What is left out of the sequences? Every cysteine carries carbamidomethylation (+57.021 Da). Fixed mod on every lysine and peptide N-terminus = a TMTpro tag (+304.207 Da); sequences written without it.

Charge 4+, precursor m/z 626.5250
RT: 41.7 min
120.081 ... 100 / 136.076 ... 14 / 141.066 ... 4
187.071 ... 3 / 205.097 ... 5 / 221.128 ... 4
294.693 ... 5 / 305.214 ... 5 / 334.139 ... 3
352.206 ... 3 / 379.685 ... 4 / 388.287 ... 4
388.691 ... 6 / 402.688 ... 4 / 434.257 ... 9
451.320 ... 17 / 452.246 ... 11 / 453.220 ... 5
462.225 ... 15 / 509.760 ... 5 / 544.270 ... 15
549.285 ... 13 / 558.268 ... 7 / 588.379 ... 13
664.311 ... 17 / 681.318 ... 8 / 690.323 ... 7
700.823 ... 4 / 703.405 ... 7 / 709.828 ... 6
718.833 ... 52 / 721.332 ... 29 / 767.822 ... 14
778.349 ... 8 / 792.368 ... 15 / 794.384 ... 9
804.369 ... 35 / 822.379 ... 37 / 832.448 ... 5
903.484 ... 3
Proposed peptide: EDDGTFGEYS[Phospho]DAEDHK, high
Mods: phosphorylation on S10 | Calculated mass: 2502.0721 Da | Precursor mass error: -0.5 ppm | Matched intensity: 85% | Bonds covered: 12 of 15 | Source protein: Neuronal cell adhesion molecule (NRCAM, Q92823) | Protein positions: 1217-1232 | Order taken from the database: G7-S10
Peak identities:
- y1+, 451.320
- y2+, 588.379
- y2++, 294.693
- y3+, 703.405
- y3++, 352.206
- y4+, 832.448
- y5+, 903.484
- y5++, 452.246
- y6++, 509.760
- y10++, 767.822
- b1+, 434.257
- b2+, 549.285
- b3+, 664.311
- b4+, 721.332
- b5+, 822.379
- y7-H3PO4++, 544.270
- y9-H3PO4++, 690.323
- y10-H3PO4++, 718.833
- y11-H3PO4++, 792.368
- b5-H2O+, 804.369
- a5+, 794.384
- int. GE, 187.071
- int. FG, 205.097
- int. FGE, 334.139
- F immonium, 120.081
- Y immonium, 136.076
- whole tag, 305.214

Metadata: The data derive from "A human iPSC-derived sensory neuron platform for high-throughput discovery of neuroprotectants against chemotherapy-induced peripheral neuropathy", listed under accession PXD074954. Taxon: Homo sapiens. The study builds a human iPSC-derived sensory neuron model of paclitaxel-induced axon degeneration and screens kinase inhibitors for neuroprotection, identifying STE20 kinases (MAP4K4, MINK1, TNIK) as targets. This dataset holds the 24 high-pH reversed-phase fractions of one TMTpro 18plex phosphoproteome multiplex, in which the compared conditions are mixed within each run. Sample conditions: run type: fraction series; extract: Fe-NTA phosphopeptide enrichment; fraction: 17. The protease here was trypsin. The instrument in this experiment was Orbitrap Ascend; ions were fragmented by HCD.